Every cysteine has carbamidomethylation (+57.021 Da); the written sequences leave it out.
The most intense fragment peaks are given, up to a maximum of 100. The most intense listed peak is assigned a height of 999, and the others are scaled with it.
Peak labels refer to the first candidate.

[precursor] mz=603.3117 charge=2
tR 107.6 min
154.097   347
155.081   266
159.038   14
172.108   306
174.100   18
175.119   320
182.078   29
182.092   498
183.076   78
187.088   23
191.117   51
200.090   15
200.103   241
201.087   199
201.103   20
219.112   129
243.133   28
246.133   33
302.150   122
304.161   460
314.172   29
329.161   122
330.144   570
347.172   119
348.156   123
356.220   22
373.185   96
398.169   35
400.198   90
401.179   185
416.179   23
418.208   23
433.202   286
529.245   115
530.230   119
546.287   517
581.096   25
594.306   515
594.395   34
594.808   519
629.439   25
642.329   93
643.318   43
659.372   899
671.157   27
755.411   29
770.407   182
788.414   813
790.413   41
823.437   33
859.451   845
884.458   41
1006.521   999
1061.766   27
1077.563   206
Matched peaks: 1006.52: y8+, 659.37: y5+, 859.45: y7+, 788.41: y6+, 330.14: b3-NH3+, 594.81: precursor-H2O++ isotope, 546.29: y4+, 594.31: precursor-H2O++, 182.09: b2-H2O+, 304.16: y2+, 175.12: y1+, 172.11: a2+, 433.20: y3+, 200.10: b2+, 1077.56: y9+, 201.09: internal-AE, 401.18: b4-NH3+, 770.41: y6-H2O+, 219.11: internal-AF, 348.16: internal-FAE, 329.16: b3-H2O+, 347.17: b3+, 529.25: b5-H2O+, 642.33: b6-H2O+, 400.20: b4-H2O+, 183.08: b2-NH3+, 191.12: internal-AF-CO, 884.46: b8-H2O+, 755.41: b7-H2O+, 314.17: internal-AEL, 243.13: internal-EL, 418.21: b4+, 416.18: y3-NH3+, 356.22: internal-ELL
First choice: QAFAELLEER
Conf.: firm, 99%
Modifications: none
Monoisotopic mass: 1204.6088 Da
Mass error: +0.0 ppm
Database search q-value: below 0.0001
Protein's organism: Bdellovibrio bacteriovorus
Precursor neutral mass: 1204.609 Da
Order taken from the database: none

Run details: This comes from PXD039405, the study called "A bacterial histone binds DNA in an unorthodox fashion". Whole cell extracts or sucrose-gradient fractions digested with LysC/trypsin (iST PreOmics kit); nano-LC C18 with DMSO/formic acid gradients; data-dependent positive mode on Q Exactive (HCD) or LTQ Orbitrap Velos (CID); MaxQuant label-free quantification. The sample: organism: Bdellovibrio bacteriovorus; material: cells; extract: whole cell extract; method: Q Exactive, HCD, 120 min gradient. Proteolysis: trypsin. Fragmentation used: HCD.